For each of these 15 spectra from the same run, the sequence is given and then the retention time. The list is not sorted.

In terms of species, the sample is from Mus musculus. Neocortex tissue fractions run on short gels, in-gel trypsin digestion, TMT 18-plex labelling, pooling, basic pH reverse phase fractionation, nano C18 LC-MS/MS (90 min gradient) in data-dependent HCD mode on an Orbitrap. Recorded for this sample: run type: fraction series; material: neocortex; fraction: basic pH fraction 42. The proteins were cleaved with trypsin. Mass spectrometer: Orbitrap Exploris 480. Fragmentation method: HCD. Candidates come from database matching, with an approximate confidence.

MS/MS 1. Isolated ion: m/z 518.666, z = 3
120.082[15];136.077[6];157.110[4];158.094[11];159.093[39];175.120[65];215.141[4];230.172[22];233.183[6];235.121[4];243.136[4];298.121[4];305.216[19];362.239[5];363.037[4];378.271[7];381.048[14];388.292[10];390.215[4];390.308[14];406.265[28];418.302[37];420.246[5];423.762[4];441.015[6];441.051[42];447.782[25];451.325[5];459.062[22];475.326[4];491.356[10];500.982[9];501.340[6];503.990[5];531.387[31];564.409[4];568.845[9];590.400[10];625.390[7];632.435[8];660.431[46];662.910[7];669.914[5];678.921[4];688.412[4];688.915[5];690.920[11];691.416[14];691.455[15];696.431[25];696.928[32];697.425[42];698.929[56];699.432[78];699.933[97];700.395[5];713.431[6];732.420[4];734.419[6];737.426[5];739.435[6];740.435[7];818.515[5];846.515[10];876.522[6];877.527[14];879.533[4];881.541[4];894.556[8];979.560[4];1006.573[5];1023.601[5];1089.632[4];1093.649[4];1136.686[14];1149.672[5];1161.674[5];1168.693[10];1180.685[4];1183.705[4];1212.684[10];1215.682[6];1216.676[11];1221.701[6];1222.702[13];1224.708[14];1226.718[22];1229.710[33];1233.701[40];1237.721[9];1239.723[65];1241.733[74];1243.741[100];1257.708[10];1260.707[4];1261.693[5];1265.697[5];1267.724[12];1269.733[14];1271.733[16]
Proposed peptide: [+304.2071]-LLEWTK[+304.2071]R (0.99)
Interpreted peaks:
y(1)+	175.120
y(4)+	894.556
y(4)++	447.782
y(5)+	1023.601
y(6)+	1136.686
y(6)++	568.845
b(1)+	418.302
b(2)+	531.387
b(3)+	660.431
b(4)+	846.515
y(1)-H2O+	157.110
y(1)-NH3+	158.094
y(2)-NH3+	590.400
y(3)-NH3+	691.455
y(4)-NH3+	877.527
y(5)-NH3+	1006.573
a(1)+	390.308
a(3)+	632.435
a(4)+	818.515
imm(W)	159.093
whole tag	305.216
Recorded at 87.4 min

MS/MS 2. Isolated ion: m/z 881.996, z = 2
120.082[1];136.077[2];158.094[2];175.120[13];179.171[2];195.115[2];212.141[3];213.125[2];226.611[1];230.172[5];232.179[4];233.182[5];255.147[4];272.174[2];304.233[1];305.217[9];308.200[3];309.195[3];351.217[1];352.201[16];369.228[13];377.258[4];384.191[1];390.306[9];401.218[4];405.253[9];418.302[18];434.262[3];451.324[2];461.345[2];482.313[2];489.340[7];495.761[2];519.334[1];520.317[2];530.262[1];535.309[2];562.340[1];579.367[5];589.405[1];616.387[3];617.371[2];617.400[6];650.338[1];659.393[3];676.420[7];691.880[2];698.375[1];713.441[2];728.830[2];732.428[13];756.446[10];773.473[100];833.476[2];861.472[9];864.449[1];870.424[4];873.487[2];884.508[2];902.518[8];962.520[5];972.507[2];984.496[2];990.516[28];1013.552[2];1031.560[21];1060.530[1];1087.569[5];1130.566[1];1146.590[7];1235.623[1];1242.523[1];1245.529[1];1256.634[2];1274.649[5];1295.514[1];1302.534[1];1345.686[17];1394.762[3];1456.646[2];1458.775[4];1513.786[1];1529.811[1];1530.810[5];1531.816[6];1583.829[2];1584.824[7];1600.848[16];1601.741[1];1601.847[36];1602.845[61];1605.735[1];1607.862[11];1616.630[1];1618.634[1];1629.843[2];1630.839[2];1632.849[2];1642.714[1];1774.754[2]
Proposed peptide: [+304.2071]-LAQDEEPPPLPPR (0.99)
Interpreted peaks:
y(1)+	175.120
y(2)+	272.174
y(3)+	369.228
y(4)+	482.313
y(5)+	579.367
y(6)+	676.420
y(7)+	773.473
y(8)+	902.518
y(9)+	1031.560
y(10)+	1146.590
y(11)+	1274.649
y(12)+	1345.686
b(1)+	418.302
b(2)+	489.340
b(3)+	617.400
b(4)+	732.428
b(5)+	861.472
b(6)+	990.516
b(7)+	1087.569
b(10)+	1394.762
y(1)-NH3+	158.094
y(2)-NH3+	255.147
y(3)-H2O+	351.217
y(3)-NH3+	352.201
y(5)-NH3+	562.340
y(6)-NH3+	659.393
y(7)-NH3+	756.446
y(8)-H2O+	884.508
y(9)-H2O+	1013.552
y(11)-H2O+	1256.634
b(6)-H2O+	972.507
a(1)+	390.306
a(2)+	461.345
a(3)+	589.405
a(5)+	833.476
a(6)+	962.520
p-NH3++	873.487
int(PP)	195.115
int(PPL)	308.200
int(PPPL)	405.253
whole tag	305.217
Recorded at 82.0 min

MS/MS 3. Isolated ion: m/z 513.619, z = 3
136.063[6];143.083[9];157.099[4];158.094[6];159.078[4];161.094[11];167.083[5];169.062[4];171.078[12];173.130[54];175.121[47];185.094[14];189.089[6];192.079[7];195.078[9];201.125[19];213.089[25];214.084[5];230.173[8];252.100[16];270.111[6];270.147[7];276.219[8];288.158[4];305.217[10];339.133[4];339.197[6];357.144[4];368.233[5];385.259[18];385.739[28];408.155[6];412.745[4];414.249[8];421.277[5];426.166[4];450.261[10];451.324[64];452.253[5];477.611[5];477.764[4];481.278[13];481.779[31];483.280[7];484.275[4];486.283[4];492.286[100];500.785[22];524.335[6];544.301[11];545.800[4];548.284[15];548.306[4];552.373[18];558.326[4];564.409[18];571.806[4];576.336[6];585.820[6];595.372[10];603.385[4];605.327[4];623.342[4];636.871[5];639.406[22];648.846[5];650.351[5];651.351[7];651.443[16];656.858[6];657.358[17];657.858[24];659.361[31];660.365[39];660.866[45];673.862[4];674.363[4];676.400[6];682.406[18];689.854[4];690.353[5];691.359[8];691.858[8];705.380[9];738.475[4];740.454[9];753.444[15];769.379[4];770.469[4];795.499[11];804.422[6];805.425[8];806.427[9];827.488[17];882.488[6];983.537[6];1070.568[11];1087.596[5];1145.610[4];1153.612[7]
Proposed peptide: [+304.2071]-M[+15.9949]STEASARPLR (0.99)
Interpreted peaks:
y(1)+	175.121
y(3)+	385.259
y(7)+	770.469
y(7)++	385.739
y(8)++	450.261
y(9)++	500.785
y(10)+	1087.596
y(10)++	544.301
b(1)+	452.253
b(4)+	769.379
y(1)-NH3+	158.094
y(3)-NH3+	368.233
y(4)-NH3+	524.335
y(5)-NH3+	595.372
y(6)-NH3+	682.406
y(7)-NH3+	753.444
y(8)-NH3+	882.488
y(9)-NH3+	983.537
y(10)-NH3+	1070.568
b(3)-CH4SO+	576.336
b(4)-CH4SO+	705.380
b(10)-H2O++	673.862
p-CH4SO+++	492.286
whole tag	305.217
b(10)-H2O++ isotope	674.363
Recorded at 14.4 min

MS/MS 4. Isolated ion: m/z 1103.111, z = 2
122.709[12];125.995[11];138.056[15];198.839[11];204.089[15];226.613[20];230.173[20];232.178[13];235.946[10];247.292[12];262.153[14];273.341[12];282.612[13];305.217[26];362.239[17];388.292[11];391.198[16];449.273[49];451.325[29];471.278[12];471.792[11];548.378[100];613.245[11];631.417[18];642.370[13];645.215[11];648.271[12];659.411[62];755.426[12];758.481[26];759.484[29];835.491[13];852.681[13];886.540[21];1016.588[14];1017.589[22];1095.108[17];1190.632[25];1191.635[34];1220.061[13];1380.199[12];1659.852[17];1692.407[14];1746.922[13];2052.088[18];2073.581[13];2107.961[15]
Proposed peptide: [+304.2071]-GSPIVQEPEEASEPK[+304.2071] (0.99)
Interpreted peaks:
y(1)+	451.325
y(2)+	548.378
y(5)+	835.491
y(8)+	1190.632
b(1)+	362.239
b(2)+	449.273
b(4)+	659.411
b(5)+	758.481
b(6)+	886.540
a(4)+	631.417
whole tag	305.217
y(8)+ isotope	1191.635
Recorded at 71.6 min

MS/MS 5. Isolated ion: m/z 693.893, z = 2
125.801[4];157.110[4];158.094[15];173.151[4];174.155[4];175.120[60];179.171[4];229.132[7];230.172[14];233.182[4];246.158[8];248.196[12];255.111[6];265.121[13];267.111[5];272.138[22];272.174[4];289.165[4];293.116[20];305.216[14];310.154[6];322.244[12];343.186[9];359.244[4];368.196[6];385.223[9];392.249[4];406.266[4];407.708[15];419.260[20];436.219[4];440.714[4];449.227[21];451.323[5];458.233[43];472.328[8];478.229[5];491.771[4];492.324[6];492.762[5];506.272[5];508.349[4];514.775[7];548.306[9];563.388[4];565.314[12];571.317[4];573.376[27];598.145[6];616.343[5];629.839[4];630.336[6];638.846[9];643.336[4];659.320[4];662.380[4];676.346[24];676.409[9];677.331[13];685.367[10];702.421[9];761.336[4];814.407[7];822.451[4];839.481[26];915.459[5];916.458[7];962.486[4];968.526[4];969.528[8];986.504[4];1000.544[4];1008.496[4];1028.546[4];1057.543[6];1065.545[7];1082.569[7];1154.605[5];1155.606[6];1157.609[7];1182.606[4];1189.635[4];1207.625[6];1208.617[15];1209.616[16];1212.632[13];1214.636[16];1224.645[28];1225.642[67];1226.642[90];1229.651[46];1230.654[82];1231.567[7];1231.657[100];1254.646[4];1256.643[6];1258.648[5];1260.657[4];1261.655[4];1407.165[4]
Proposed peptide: [+304.2071]-NEHETLLAR (0.99)
Interpreted peaks:
y(1)+	175.120
y(2)+	246.158
y(3)+	359.244
y(4)+	472.328
y(5)+	573.376
y(6)+	702.421
y(7)+	839.481
y(8)+	968.526
b(1)+	419.260
b(2)+	548.306
b(3)+	685.367
b(4)+	814.407
b(4)++	407.708
b(5)+	915.459
b(5)++	458.233
b(6)+	1028.546
b(6)++	514.775
b(7)++	571.317
y(1)-H2O+	157.110
y(1)-NH3+	158.094
y(2)-NH3+	229.132
y(7)-NH3+	822.451
b(5)-H2O++	449.227
a(6)+	1000.544
whole tag	305.216
Recorded at 23.8 min

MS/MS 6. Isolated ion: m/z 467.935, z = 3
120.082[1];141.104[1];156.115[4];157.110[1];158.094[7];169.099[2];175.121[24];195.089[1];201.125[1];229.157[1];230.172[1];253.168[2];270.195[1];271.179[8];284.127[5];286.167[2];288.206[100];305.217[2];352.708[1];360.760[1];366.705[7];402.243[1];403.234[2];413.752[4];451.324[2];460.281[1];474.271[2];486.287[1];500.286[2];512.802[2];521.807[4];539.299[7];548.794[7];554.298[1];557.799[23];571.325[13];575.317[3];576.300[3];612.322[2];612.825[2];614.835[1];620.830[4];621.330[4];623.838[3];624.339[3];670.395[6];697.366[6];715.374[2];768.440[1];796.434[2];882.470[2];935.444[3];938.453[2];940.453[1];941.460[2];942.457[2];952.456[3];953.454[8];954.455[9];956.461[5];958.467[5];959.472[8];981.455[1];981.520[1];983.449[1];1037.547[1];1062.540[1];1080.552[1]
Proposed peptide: [+304.2071]-RPGTDPGELR (0.95)
Interpreted peaks:
y(1)+	175.121
y(2)+	288.206
y(4)+	474.271
y(5)+	571.325
y(5)++	286.167
b(8)++	557.799
y(1)-H2O+	157.110
y(1)-NH3+	158.094
y(2)-H2O+	270.195
y(2)-NH3+	271.179
y(5)-NH3+	554.298
b(8)-H2O++	548.794
int(PGE)	284.127
whole tag	305.217
Recorded at 30.3 min

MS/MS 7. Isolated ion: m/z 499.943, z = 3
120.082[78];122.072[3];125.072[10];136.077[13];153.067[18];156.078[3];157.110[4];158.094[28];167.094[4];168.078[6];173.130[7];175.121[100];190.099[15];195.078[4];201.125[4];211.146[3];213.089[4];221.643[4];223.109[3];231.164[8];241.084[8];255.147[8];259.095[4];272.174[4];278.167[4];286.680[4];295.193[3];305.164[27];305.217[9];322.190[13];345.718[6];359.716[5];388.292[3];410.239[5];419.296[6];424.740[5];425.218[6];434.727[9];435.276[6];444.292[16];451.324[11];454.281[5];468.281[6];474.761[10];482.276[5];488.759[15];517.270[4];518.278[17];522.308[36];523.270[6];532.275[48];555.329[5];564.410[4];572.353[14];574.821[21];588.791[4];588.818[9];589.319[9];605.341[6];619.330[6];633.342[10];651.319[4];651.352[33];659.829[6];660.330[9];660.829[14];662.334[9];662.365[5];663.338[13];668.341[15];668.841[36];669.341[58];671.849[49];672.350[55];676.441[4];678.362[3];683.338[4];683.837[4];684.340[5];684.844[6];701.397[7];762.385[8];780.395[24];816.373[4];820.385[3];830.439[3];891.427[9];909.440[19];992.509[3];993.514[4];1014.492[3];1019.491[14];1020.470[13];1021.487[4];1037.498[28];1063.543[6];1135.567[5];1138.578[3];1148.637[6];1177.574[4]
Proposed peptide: [+304.2071]-RQEEESLFR (0.99)
Interpreted peaks:
y(1)+	175.121
y(2)+	322.190
y(3)+	435.276
y(4)+	522.308
y(5)+	651.352
y(6)+	780.395
y(7)+	909.440
y(8)+	1037.498
b(1)++	231.164
b(2)++	295.193
b(3)++	359.716
b(5)++	488.759
b(6)+	1063.543
b(6)++	532.275
b(7)++	588.818
y(1)-H2O+	157.110
y(1)-NH3+	158.094
y(2)-NH3+	305.164
y(5)-H2O+	633.342
y(6)-H2O+	762.385
y(7)-H2O+	891.427
y(8)-H2O+	1019.491
y(8)-NH3+	1020.470
b(2)-NH3+	572.353
b(2)-NH3++	286.680
b(3)-NH3+	701.397
b(4)-NH3+	830.439
b(6)-H2O++	523.270
int(SL-CO)	173.130
int(SL)	201.125
int(EE-H2O)	241.084
int(EE)	259.095
imm(F)	120.082
whole tag	305.217
b(7)++ isotope	589.319
Recorded at 38.7 min

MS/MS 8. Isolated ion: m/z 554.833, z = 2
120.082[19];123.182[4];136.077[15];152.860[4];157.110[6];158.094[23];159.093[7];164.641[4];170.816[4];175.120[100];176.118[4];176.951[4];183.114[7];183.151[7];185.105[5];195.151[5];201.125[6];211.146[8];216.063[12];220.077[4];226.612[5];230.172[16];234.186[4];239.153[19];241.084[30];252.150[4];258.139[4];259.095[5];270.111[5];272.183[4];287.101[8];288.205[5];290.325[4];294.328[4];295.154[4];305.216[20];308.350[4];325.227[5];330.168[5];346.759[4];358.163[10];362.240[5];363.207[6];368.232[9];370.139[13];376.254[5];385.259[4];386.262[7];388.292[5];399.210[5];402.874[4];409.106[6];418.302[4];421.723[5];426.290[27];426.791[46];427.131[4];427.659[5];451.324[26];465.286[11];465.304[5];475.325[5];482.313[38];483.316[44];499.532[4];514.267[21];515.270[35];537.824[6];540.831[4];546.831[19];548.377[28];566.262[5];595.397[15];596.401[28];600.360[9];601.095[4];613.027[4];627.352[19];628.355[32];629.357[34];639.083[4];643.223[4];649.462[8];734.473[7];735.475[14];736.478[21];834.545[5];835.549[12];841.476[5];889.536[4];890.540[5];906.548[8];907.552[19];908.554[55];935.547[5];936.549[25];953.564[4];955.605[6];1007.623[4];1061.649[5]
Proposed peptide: [+42.0106]-SEVRLPPLR (0.99)
Interpreted peaks:
y(1)+	175.120
y(2)+	288.205
y(3)+	385.259
y(4)+	482.313
y(5)+	595.397
y(6)++	376.254
b(2)+	259.095
b(3)+	358.163
b(4)+	514.267
b(5)+	627.352
y(1)-H2O+	157.110
y(1)-NH3+	158.094
y(3)-NH3+	368.232
y(4)-NH3+	465.286
y(6)-NH3+	734.473
b(2)-H2O+	241.084
a(3)+	330.168
Recorded at 70.8 min

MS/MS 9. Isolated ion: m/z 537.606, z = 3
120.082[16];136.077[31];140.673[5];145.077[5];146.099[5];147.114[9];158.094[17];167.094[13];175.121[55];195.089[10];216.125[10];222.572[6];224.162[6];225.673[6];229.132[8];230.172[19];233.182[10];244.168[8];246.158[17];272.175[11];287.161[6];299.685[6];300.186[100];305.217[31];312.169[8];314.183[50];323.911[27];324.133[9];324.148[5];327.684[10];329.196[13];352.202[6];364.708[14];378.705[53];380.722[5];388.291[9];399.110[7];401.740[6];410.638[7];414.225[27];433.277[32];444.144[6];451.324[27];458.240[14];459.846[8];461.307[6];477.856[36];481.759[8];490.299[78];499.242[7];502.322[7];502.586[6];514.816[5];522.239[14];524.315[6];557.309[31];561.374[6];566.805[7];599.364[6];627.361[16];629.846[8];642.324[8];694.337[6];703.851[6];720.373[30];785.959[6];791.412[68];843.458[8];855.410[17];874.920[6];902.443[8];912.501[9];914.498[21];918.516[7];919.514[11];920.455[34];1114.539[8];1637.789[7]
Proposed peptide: [+304.2071]-QGHEAYVEM[+15.9949]AR (0.99)
Interpreted peaks:
y(1)+	175.121
y(2)+	246.158
y(4)+	522.239
y(7)+	855.410
b(1)+	433.277
b(2)+	490.299
b(3)+	627.361
b(3)++	314.183
b(4)++	378.705
b(5)++	414.225
y(1)-NH3+	158.094
y(2)-NH3+	229.132
y(3)-CH4SO+	329.196
y(4)-CH4SO+	458.240
y(5)-CH4SO+	557.309
y(6)-CH4SO+	720.373
y(7)-CH4SO+	791.412
y(8)-CH4SO+	920.455
y(10)-CH4SO+	1114.539
a(3)+	599.364
int(GHE)	324.133
imm(Y)	136.077
whole tag	305.217
Recorded at 29.3 min

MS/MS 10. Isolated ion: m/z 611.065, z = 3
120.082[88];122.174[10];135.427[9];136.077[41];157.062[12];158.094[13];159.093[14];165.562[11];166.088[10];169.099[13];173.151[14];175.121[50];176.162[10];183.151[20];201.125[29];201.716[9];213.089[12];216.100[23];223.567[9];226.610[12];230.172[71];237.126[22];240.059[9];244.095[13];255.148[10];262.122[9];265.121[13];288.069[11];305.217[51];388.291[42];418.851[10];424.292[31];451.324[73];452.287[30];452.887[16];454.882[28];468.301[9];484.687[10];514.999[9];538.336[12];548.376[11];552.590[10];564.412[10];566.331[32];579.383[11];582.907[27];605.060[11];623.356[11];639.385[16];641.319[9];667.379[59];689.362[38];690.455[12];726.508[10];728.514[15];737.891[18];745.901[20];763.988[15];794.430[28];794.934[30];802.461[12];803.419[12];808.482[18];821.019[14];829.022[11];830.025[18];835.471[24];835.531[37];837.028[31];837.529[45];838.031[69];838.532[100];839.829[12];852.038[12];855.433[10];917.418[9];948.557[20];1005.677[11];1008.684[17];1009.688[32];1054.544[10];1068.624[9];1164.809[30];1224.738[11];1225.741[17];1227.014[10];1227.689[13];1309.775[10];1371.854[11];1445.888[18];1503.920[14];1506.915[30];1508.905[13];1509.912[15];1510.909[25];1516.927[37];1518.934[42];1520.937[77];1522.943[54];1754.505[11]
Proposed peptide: [+304.2071]-FNTPALK[+304.2071]K[+304.2071] (0.99)
Interpreted peaks:
y(1)+	451.324
y(5)+	1164.809
y(5)++	582.907
y(7)++	690.455
b(1)+	452.287
b(2)+	566.331
b(3)+	667.379
b(5)+	835.471
b(6)+	948.557
a(1)+	424.292
a(2)+	538.336
a(3)+	639.385
p-H2O+++	605.060
imm(F)	120.082
whole tag	305.217
Recorded at 76.8 min

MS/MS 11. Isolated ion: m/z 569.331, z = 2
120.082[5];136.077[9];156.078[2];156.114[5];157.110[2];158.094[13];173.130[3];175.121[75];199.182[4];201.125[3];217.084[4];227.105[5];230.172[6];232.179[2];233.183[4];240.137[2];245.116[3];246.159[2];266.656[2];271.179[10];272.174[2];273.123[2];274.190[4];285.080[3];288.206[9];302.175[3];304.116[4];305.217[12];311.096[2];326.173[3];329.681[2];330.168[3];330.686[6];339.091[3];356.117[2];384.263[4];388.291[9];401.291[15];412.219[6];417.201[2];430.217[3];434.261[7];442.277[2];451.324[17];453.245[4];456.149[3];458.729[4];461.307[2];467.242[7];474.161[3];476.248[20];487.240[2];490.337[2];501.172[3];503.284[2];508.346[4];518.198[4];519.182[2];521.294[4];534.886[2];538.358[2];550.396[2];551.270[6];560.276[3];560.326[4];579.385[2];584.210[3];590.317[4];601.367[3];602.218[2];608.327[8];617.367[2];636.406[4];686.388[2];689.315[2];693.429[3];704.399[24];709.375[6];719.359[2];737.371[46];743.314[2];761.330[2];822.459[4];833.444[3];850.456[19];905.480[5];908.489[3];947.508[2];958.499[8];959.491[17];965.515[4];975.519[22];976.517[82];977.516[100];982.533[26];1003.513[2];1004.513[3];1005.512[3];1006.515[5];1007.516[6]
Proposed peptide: [+304.2071]-ESSELLR (0.99)
Interpreted peaks:
y(1)+	175.121
y(2)+	288.206
y(3)+	401.291
y(5)+	617.367
y(6)+	704.399
b(1)+	434.261
b(2)+	521.294
b(3)+	608.327
b(4)+	737.371
b(5)+	850.456
y(1)-H2O+	157.110
y(1)-NH3+	158.094
y(2)-NH3+	271.179
y(3)-NH3+	384.263
y(6)-H2O+	686.388
b(2)-H2O+	503.284
b(3)-H2O+	590.317
b(4)-H2O+	719.359
a(4)+	709.375
a(5)+	822.459
p-H2O++	560.326
int(SSE)	304.116
int(SEL)	330.168
int(SSEL)	417.201
whole tag	305.217
Recorded at 40.7 min

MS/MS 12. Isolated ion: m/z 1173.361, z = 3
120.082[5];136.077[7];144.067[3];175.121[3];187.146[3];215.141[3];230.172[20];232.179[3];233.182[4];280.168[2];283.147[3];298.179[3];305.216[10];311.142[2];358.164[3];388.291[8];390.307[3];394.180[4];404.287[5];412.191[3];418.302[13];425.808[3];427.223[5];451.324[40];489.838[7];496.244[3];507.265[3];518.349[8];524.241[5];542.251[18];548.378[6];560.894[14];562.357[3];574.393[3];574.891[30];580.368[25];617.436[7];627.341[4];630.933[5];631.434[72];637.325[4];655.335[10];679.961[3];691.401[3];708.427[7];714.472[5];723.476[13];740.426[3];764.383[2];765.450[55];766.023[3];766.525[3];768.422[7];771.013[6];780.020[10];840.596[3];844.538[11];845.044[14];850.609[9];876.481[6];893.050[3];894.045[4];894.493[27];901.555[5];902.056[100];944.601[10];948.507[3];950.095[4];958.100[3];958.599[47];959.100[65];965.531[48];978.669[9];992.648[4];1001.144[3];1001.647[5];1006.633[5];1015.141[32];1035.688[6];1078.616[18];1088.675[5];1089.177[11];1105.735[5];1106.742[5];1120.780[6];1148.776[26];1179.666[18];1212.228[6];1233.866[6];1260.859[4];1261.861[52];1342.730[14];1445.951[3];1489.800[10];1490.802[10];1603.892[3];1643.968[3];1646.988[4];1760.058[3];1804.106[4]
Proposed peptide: [+304.2071]-IK[+304.2071]QGLLPSLEDLLFYTIAEGQEK[+304.2071] (0.99)
Interpreted peaks:
y(1)+	451.324
y(2)+	580.368
y(3)+	708.427
y(4)+	765.450
y(5)+	894.493
y(6)+	965.531
y(7)+	1078.616
y(8)+	1179.666
y(9)+	1342.730
y(10)+	1489.800
b(1)+	418.302
b(2)+	850.609
b(2)++	425.808
b(3)+	978.669
b(3)++	489.838
b(4)+	1035.688
b(4)++	518.349
b(5)+	1148.776
b(5)++	574.891
b(6)+	1261.861
b(6)++	631.434
b(7)++	679.961
b(8)+	1445.951
b(8)++	723.476
b(9)++	780.020
b(10)++	844.538
b(11)++	902.056
b(12)++	958.599
b(13)++	1015.141
b(14)++	1088.675
y(2)-H2O+	562.357
y(3)-NH3+	691.401
y(5)-H2O+	876.481
y(6)-NH3+	948.507
b(8)-H2O++	714.472
b(9)-H2O++	771.013
b(11)-H2O++	893.050
b(13)-NH3++	1006.633
b(16)-NH3++	1212.228
a(1)+	390.307
a(5)+	1120.780
a(6)+	1233.866
int(TI-CO)	187.146
int(TI)	215.141
int(LPS-H2O)	280.168
int(FY-CO)	283.147
int(LPS)	298.179
int(FY)	311.142
int(LED)	358.164
int(FYT-H2O)	394.180
int(FYT)	412.191
int(PSLE)	427.223
int(PSLED)	542.251
int(PSLEDL)	655.335
imm(F)	120.082
imm(Y)	136.077
whole tag	305.216
b(10)++ isotope	845.044
b(12)++ isotope	959.100
b(14)++ isotope	1089.177
y(10)+ isotope	1490.802
Recorded at 92.2 min

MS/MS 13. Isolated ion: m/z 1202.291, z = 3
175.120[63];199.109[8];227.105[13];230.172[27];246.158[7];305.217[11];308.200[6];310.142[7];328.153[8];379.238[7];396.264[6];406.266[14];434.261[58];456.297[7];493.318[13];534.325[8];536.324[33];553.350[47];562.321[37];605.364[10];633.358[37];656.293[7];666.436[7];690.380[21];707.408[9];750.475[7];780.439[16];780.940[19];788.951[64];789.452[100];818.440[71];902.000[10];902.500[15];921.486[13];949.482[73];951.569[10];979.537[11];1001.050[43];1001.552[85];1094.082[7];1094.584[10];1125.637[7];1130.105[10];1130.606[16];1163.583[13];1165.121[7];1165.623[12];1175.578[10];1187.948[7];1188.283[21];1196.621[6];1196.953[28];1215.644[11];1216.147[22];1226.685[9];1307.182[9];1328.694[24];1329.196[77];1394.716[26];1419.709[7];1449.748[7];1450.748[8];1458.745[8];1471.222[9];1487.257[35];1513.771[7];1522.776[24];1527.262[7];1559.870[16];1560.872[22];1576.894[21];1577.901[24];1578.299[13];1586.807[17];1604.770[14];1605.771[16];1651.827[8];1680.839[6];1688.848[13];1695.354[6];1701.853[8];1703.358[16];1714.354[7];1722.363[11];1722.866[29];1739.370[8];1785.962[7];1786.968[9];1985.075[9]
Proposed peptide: [+304.2071]-EQAGQMPETAAGEPTPEPPRTSSPTSLPPLAR (0.99)
Interpreted peaks:
y(1)+	175.120
y(2)+	246.158
y(4)+	456.297
y(5)+	553.350
y(6)+	666.436
y(9)+	951.569
y(11)+	1125.637
y(12)+	1226.685
y(15)+	1576.894
y(15)++	788.951
y(17)++	902.000
y(19)++	1001.050
y(21)++	1094.082
y(23)++	1165.121
y(24)++	1215.644
y(26)++	1328.694
b(1)+	434.261
b(2)+	562.321
b(3)+	633.358
b(4)+	690.380
b(5)+	818.440
b(6)+	949.482
b(8)+	1175.578
b(13)+	1604.770
y(5)-NH3+	536.324
y(15)-NH3+	1559.870
y(15)-NH3++	780.439
y(17)-NH3+	1785.962
y(30)-NH3++	1513.771
a(1)+	406.266
a(2)+	534.325
a(3)+	605.364
a(6)+	921.486
p-NH3+++	1196.621
int(PT)	199.109
int(PE)	227.105
int(LPP)	308.200
int(PET-H2O)	310.142
int(PET)	328.153
int(PPLA)	379.238
whole tag	305.217
y(15)-NH3++ isotope	780.940
y(15)++ isotope	789.452
y(17)++ isotope	902.500
y(19)++ isotope	1001.552
y(21)++ isotope	1094.584
y(23)++ isotope	1165.623
y(24)++ isotope	1216.147
y(15)-NH3+ isotope	1560.872
y(15)+ isotope	1577.901
b(13)+ isotope	1605.771
y(17)-NH3+ isotope	1786.968
Recorded at 88.5 min

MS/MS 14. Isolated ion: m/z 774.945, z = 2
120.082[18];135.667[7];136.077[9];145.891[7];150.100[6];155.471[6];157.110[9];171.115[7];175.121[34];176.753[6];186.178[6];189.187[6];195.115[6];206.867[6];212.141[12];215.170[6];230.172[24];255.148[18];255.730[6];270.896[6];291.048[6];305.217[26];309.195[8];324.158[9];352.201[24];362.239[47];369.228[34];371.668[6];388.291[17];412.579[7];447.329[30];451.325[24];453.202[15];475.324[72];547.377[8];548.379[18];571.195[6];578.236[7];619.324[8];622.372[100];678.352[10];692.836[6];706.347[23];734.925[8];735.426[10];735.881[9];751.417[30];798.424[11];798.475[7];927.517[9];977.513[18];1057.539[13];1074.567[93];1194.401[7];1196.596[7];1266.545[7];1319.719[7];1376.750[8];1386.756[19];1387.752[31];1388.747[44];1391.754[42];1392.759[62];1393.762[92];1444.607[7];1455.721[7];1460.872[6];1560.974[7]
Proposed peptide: [+304.2071]-GIPPEEPGVPPR (0.99)
Interpreted peaks:
y(1)+	175.121
y(3)+	369.228
y(6)+	622.372
y(7)+	751.417
y(9)+	977.513
y(10)+	1074.567
b(1)+	362.239
b(2)+	475.324
b(5)+	798.475
b(6)+	927.517
y(1)-H2O+	157.110
y(2)-NH3+	255.148
y(3)-NH3+	352.201
y(10)-NH3+	1057.539
a(2)+	447.329
int(PP)	195.115
int(PPE)	324.158
int(PPEE)	453.202
whole tag	305.217
Recorded at 65.1 min

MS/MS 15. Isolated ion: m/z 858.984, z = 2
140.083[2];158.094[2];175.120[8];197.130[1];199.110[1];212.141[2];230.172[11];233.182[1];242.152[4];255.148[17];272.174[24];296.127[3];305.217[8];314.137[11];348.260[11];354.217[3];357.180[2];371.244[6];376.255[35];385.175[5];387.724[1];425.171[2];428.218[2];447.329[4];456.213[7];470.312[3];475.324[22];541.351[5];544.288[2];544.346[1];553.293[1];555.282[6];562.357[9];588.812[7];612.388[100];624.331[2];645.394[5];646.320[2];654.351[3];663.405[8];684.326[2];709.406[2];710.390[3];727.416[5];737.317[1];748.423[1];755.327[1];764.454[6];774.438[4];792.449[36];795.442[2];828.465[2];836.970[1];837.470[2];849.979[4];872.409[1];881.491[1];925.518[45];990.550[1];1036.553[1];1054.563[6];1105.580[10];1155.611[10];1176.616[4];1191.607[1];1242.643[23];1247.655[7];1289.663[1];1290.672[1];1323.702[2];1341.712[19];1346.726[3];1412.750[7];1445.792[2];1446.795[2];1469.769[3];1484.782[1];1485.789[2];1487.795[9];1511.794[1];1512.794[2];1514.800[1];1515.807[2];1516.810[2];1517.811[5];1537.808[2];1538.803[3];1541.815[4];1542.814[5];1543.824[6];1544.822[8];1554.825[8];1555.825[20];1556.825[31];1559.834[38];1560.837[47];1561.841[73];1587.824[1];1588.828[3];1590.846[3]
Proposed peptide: [+304.2071]-AVSTEPTDAAVVPR (0.99)
Interpreted peaks:
y(1)+	175.120
y(2)+	272.174
y(3)+	371.244
y(4)+	470.312
y(5)+	541.351
y(6)+	612.388
y(7)+	727.416
y(8)+	828.465
y(9)+	925.518
y(10)+	1054.563
y(11)+	1155.611
y(12)+	1242.643
y(13)+	1341.712
b(1)+	376.255
b(2)+	475.324
b(3)+	562.357
b(4)+	663.405
b(5)+	792.449
b(7)+	990.550
b(8)+	1105.580
b(9)+	1176.616
b(10)+	1247.655
b(11)+	1346.726
b(12)+	1445.792
y(1)-NH3+	158.094
y(2)-NH3+	255.148
y(3)-NH3+	354.217
y(7)-H2O+	709.406
y(7)-NH3+	710.390
y(10)-H2O+	1036.553
y(13)-H2O+	1323.702
b(3)-H2O+	544.346
b(4)-H2O+	645.394
b(5)-H2O+	774.438
a(1)+	348.260
a(2)+	447.329
a(5)+	764.454
p-H2O++	849.979
int(VP)	197.130
int(PT)	199.110
int(AAV)	242.152
int(PTD-H2O)	296.127
int(PTD)	314.137
int(DAAV)	357.180
int(PTDA)	385.175
int(PTDAA)	456.213
int(PTDAAV)	555.282
whole tag	305.217
b(12)+ isotope	1446.795
Recorded at 64.9 min